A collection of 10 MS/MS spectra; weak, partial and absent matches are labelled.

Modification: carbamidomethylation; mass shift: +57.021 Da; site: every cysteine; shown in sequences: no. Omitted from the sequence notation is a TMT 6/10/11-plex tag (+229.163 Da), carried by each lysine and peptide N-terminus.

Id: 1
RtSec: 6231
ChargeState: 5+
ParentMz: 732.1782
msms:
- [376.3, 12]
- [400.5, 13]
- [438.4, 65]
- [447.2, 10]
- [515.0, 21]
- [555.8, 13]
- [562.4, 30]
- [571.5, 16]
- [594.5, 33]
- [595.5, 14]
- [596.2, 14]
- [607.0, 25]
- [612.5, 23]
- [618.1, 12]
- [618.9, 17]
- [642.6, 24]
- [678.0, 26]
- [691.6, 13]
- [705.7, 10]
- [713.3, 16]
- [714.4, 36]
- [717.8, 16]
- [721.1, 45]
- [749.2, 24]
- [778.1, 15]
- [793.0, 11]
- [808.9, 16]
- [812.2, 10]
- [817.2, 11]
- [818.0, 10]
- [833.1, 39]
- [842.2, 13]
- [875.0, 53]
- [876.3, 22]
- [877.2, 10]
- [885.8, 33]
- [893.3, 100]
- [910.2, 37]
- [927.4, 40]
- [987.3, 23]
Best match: SVAGALAQTLAAAAASVSTPGPSSATPSQPPATCSSR isolated at M+2
Probability correct: 0.60
Competing matches: something else, probability 0.40
Labelled peaks:
| m/z | ion |
|---|---|
| 893.3 | y18++ |
| 875.0 | y8+ |
| 927.4 | b8+ |
| 885.8 | b18++ |
| 987.3 | y20++ |
| 778.1 | y7+ |

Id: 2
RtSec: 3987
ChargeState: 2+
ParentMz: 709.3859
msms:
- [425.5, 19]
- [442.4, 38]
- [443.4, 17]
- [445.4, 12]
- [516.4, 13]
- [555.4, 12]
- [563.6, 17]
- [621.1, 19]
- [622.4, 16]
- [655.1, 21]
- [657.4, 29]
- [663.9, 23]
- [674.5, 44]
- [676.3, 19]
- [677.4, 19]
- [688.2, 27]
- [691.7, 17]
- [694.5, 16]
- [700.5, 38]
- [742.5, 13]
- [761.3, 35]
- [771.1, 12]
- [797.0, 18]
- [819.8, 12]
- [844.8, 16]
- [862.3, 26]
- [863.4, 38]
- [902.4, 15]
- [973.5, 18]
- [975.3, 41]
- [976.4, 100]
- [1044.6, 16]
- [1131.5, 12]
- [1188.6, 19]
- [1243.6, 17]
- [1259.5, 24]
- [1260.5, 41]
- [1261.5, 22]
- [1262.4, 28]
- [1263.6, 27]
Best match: GSAACWLPLGR isolated at M+1
Probability correct: 0.99
Modifications: only the fixed ones
Formula: C60[13C]4H102N17[15N]O16S
Calculated mass: 1415.7546 Da
Matched intensity: 17%
Cleavages seen: 5 of 10
Protein: Protein unc-13 homolog A (Unc13a, Q4KUS2)
Protein's organism: Mus musculus
Order not fixed by the main ion series: G1-A3, P8-R11
Labelled peaks:
| m/z | ion |
|---|---|
| 975.3 | b7+ |
| 442.4 | y4+ |
| 862.3 | b6+ |
| 676.3 | b5+ |
| 516.4 | b4+ |
| 445.4 | b3+ |
| 555.4 | y5+ |

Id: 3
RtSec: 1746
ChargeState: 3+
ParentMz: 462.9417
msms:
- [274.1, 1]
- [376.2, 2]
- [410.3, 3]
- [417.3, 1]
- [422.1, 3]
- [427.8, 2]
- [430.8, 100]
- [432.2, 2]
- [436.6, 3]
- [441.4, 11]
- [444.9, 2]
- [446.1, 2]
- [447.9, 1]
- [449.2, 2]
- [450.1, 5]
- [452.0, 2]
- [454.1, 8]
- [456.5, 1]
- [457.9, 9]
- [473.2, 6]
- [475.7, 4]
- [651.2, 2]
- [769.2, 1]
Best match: ELAARAGELAR isolated at M+1
Probability correct: 0.55
Competing matches: something else, probability 0.45
Labelled peaks:
| m/z | ion |
|---|---|
| 457.9 | y9++ |
| 450.1 | b7++ |
| 422.1 | y8++ |

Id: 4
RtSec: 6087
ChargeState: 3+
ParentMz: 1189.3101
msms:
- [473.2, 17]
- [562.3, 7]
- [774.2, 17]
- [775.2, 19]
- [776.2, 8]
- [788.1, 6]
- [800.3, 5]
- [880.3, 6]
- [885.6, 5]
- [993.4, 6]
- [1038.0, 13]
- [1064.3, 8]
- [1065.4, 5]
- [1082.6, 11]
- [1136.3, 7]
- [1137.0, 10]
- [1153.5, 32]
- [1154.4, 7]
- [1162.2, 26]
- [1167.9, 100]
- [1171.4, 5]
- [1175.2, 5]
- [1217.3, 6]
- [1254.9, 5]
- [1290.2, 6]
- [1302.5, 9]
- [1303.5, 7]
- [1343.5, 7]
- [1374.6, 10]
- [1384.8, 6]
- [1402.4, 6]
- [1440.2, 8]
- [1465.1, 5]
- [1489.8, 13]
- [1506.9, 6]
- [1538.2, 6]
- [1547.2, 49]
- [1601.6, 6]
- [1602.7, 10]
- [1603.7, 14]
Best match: FDGNTLQTTHVVNLGSNQYLFSVIVDPK isolated at M+1
Probability correct: 0.50
Competing matches: something else, probability 0.50
Labelled peaks:
| m/z | ion |
|---|---|
| 1547.2 | b26++ |
| 473.2 | y2+ |
| 1374.6 | b23-H2O++ or b23-NH3++ |
| 1290.2 | b21++ |
| 800.3 | y5+ |
| 885.6 | b14++ |

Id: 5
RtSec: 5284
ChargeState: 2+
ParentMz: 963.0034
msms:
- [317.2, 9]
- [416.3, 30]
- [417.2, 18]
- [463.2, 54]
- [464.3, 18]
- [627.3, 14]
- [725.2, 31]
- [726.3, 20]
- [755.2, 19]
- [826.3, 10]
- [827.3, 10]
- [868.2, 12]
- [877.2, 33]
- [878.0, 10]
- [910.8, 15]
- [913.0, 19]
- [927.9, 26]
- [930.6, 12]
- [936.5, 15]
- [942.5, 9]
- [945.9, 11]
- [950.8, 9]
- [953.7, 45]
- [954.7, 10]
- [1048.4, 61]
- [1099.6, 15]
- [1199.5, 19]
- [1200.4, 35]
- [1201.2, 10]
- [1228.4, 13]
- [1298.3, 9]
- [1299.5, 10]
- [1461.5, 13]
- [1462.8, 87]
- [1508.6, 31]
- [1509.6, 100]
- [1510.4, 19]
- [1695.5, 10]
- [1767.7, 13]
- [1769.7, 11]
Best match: SVPLAEEEDFDSK isolated at M+1
Probability correct: 0.99
Modifications: only the fixed ones
Formula: C79[13C]8H136N16[15N]2O30
Calculated mass: 1922.9879 Da
Matched intensity: 32%
Cleavages seen: 6 of 12
Protein: Tau-tubulin kinase 1 (Ttbk1, Q6PCN3)
Protein's organism: Mus musculus
Order not fixed by the main ion series: P3-L4, A5-E6, E7-D9, F10-D11, S12-K13
Labelled peaks:
| m/z | ion |
|---|---|
| 463.2 | y2+ |
| 953.7 | parent-H2O++ |
| 725.2 | y4+ |
| 1508.6 | y11+ |
| 416.3 | b2+ |
| 755.2 | y11++ |
| 1199.5 | b9+ |
| 464.3 | y2+ M+1 |
| 1461.5 | b11+ |
| 826.3 | b6+ |
| 317.2 | b1+ |
| 1298.3 | y9+ |

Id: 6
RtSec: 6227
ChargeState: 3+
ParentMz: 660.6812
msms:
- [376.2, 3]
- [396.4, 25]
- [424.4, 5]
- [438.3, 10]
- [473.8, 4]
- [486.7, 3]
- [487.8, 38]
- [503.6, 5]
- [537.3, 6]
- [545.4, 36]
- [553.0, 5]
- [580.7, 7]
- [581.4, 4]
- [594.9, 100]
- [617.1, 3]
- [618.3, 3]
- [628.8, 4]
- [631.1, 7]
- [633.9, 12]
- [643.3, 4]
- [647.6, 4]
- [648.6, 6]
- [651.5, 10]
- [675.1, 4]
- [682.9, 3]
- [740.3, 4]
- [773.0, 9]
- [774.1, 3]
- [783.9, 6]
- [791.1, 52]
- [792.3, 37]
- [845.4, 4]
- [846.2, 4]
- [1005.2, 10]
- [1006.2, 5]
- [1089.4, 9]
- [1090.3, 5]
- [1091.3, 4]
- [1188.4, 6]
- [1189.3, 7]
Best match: LQCPFVDVPTGTYPR isolated at M+1
Probability correct: 0.85
Competing matches: something else, probability 0.15
Modifications: only the fixed ones
Formula: C87[13C]4H140N21[15N]O25S
Calculated mass: 1978.0185 Da
Matched intensity: 70%
Cleavages seen: 7 of 14
Protein: Rho GTPase-activating protein 5 (Arhgap5, P97393)
Protein's organism: Mus musculus
Order not fixed by the main ion series: L1-C3, P4-F5, T10-T12, Y13-R15
Labelled peaks:
| m/z | ion |
|---|---|
| 594.9 | b8++ |
| 791.1 | y7+ |
| 487.8 | b6++ |
| 545.4 | b7++ |
| 396.4 | y7++ |
| 633.9 | b9-H2O++ |
| 1005.2 | y9+ |
| 438.3 | b5++ |
| 773.0 | b12++ |
| 1089.4 | b7+ |
| 631.1 | b3+ |
| 1188.4 | b8+ |
| 1006.2 | y9+ M+1 |
| 1090.3 | b7+ M+1 |
| 643.3 | b9++ |
| 617.1 | y11-H2O++ |

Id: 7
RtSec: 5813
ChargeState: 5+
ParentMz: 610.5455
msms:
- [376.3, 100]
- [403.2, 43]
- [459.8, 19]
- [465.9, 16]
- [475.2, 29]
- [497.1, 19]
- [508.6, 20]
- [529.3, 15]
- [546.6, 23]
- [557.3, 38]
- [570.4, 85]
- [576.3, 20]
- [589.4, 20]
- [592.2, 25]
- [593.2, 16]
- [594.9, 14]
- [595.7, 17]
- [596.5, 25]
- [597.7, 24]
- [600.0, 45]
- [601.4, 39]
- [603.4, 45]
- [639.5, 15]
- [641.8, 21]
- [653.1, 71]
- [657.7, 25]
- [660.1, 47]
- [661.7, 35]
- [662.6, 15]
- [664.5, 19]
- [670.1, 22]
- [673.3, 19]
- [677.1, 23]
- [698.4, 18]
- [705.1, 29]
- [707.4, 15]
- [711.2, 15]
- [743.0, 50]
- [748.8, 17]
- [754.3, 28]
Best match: IITITGTQDQIQNAQYLLQN(deam)SVK
Probability correct: 0.75
Competing matches: something else, probability 0.25
Labelled peaks:
| m/z | ion |
|---|---|
| 376.3 | y1+ |
| 403.2 | y5++ |
| 557.3 | b3+ |
| 475.2 | y2+ |
| 754.3 | y11++ |
| 677.1 | y4+ |
| 707.4 | b11++ |
| 529.3 | a3+ or b8++ |

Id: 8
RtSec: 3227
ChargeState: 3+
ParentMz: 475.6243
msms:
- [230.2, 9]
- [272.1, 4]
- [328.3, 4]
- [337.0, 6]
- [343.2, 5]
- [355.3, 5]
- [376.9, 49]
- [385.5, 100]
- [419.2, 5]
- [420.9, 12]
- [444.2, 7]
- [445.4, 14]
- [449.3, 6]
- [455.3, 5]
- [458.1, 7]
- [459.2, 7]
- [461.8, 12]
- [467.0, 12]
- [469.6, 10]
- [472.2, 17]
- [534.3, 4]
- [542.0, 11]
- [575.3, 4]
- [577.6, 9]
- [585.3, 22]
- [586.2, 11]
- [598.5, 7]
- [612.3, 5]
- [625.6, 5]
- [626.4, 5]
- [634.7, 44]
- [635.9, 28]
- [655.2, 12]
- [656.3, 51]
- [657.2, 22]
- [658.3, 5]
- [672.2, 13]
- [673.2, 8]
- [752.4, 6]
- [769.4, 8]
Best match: LEIAPPFRPR
Probability correct: 0.99
Modifications: only the fixed ones
Formula: C64[13C]4H110N17[15N]O15
Calculated mass: 1423.8503 Da
Precursor mass error: +0.6 ppm
Matched intensity: 61%
Cleavages seen: 7 of 9
Protein: Protein kinase C gamma type (Prkcg, P63318)
Protein's organism: Mus musculus
Order not fixed by the main ion series: F7-R8, P9-R10
Labelled peaks:
| m/z | ion |
|---|---|
| 385.5 | y6++ |
| 656.3 | b4+ |
| 376.9 | b5++ or y6-NH3++ |
| 585.3 | b3+ |
| 657.2 | b4+ M+1 |
| 472.2 | b2+ |
| 672.2 | y5+ |
| 420.9 | y7++ |
| 586.2 | b3+ M+1 |
| 542.0 | y9++ |
| 469.6 | parent-H2O+++ |
| 577.6 | b8++ |
| 769.4 | y6+ |
| 444.2 | a2+ |
| 343.2 | b1+ |
| 272.1 | y2+ |
| 575.3 | y4+ |

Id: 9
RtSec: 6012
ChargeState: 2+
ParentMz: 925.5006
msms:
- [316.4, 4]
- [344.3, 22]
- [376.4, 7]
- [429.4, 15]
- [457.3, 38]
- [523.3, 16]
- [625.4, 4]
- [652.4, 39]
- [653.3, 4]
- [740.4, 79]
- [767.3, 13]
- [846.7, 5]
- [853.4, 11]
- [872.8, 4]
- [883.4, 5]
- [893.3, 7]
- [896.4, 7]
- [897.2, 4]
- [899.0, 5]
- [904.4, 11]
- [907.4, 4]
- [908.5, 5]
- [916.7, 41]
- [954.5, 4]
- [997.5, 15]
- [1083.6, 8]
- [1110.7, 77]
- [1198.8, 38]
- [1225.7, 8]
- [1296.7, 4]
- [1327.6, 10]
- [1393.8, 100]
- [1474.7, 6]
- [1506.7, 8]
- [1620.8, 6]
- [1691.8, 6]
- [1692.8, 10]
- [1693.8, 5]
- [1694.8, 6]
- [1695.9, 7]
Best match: NLPADITEDEFK
Probability correct: 0.99
Modifications: only the fixed ones
Formula: C77[13C]8H134N16[15N]2O27
Calculated mass: 1848.9875 Da
Precursor mass error: -0.5 ppm
Matched intensity: 87%
Cleavages seen: 11 of 11
Protein: Splicing factor, proline- and glutamine-rich (Sfpq, Q8VIJ6)
Protein's organism: Mus musculus
Order not fixed by the main ion series: none
Labelled peaks:
| m/z | ion |
|---|---|
| 1393.8 | y10+ |
| 740.4 | b5+ |
| 1110.7 | y7+ |
| 916.7 | parent-H2O++ |
| 652.4 | y3+ |
| 1198.8 | b9+ |
| 457.3 | b2+ |
| 344.3 | b1+ |
| 523.3 | y2+ |
| 997.5 | y6+ |
| 429.4 | a2+ |
| 767.3 | y4+ |
| 853.4 | b6+ |
| 1327.6 | b10+ |
| 1506.7 | y11+ |
| 1225.7 | y8+ |
| 1083.6 | b8+ |
| 376.4 | y1+ |
| 896.4 | y5+ |
| 1474.7 | b11+ |
| 625.4 | b4+ |
| 653.3 | y3+ M+1 |
| 897.2 | y5+ M+1 |
| 316.4 | a1+ |
| 1296.7 | y9+ |
| 954.5 | b7+ |

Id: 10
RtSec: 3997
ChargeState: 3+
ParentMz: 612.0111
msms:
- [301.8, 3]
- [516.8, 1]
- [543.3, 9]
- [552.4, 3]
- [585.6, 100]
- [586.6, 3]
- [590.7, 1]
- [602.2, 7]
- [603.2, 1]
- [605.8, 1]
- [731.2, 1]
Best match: IASTTVETAEPEK
Probability correct: 0.80
Competing matches: something else, probability 0.20
Labelled peaks:
| m/z | ion |
|---|---|
| 543.3 | b9-H2O++ |
| 552.4 | b9++ |
| 731.2 | y4+ |

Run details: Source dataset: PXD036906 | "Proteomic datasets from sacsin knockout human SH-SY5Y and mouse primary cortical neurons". The biological source of the sample is Mus musculus. Enzyme: trypsin. Precursor fragmentation: CID. MS2 resolution: low (0.5 m/z tolerance).